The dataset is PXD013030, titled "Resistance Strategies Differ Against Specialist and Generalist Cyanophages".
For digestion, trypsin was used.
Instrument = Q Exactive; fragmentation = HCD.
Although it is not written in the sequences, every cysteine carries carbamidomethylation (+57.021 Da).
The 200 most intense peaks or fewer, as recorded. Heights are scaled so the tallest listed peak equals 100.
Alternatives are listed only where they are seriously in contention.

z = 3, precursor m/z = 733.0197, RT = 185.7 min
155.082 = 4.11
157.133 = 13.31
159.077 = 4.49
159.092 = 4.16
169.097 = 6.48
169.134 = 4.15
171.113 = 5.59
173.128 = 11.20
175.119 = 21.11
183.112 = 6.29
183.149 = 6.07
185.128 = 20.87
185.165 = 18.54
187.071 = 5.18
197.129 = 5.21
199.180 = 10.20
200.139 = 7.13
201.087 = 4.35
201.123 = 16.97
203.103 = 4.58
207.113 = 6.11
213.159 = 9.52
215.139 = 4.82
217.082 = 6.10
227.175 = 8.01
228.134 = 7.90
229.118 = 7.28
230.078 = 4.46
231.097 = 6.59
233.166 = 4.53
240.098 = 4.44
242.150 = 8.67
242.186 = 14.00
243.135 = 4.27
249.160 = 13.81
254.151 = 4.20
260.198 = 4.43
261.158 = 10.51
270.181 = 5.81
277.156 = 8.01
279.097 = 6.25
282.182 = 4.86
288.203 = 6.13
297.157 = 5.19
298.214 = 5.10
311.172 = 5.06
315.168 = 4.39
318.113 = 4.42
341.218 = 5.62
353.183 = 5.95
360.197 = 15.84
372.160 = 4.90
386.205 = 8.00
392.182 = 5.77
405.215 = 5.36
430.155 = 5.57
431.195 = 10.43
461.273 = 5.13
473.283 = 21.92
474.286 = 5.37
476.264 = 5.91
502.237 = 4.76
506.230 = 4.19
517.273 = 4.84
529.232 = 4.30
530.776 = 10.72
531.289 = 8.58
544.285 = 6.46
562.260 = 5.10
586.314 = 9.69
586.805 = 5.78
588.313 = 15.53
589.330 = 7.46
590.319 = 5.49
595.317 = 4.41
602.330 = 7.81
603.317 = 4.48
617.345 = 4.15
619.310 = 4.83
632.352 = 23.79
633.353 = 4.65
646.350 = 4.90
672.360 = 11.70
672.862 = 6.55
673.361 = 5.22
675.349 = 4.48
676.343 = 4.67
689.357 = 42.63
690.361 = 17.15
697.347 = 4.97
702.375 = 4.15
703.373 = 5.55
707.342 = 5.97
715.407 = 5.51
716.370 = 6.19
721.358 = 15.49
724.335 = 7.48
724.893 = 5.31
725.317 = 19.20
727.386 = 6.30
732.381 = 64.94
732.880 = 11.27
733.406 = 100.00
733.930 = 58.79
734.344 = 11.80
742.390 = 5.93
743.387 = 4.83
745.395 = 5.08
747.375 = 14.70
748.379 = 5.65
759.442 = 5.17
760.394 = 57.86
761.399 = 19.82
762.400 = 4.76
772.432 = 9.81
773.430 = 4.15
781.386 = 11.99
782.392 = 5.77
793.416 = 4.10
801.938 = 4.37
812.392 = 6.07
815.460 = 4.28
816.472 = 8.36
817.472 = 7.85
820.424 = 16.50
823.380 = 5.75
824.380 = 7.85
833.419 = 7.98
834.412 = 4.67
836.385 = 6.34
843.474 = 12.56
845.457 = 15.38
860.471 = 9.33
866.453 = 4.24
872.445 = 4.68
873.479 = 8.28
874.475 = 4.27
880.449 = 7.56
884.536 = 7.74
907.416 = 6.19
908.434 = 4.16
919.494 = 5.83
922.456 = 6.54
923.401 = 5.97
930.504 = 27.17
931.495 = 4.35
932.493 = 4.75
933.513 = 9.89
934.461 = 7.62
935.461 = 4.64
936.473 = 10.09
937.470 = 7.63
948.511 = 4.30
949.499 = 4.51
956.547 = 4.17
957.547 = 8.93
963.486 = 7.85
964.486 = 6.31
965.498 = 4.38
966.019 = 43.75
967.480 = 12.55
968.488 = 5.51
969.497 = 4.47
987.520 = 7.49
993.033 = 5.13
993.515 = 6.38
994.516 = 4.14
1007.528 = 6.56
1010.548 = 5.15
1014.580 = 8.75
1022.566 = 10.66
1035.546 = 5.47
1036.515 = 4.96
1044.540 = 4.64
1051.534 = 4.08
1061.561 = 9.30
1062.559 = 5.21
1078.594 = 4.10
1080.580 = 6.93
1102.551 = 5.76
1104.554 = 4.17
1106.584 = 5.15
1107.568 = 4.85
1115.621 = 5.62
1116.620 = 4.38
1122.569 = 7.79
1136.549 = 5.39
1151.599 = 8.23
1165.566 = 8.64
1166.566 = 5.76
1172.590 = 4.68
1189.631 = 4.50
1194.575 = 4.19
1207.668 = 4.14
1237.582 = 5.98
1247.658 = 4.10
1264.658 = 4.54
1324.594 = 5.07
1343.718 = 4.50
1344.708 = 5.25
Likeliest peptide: IAMDLYEASTDNLATDLGQR
Certainty: 0.99
Lower-ranked matches: none
Precursor error: +0.2 ppm
Explained intensity: 19%
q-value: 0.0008
Precursor neutral mass: 2196.037 Da
Peak labels: 157.13 [a2]; 175.12 [y1]; 185.13 [b2]; 318.11 [internal AMD]; 360.20 [y3]; 392.18 [internal DLY]; 431.20 [b4]; 473.28 [y4]; 474.29 [y4 M+1]; 544.29 [b5]; 588.31 [y5]; 689.36 [y6]; 690.36 [y6 M+1]; 707.34 [b6]; 742.39 [y7-H2O]; 743.39 [y7-H2O M+1]; 760.39 [y7]; 761.40 [y7 M+1]; 762.40 [y7 M+2]; 836.39 [b7]; 873.48 [y8]; 874.48 [y8 M+1]; 907.42 [b8]; 987.52 [y9]; 1102.55 [y10]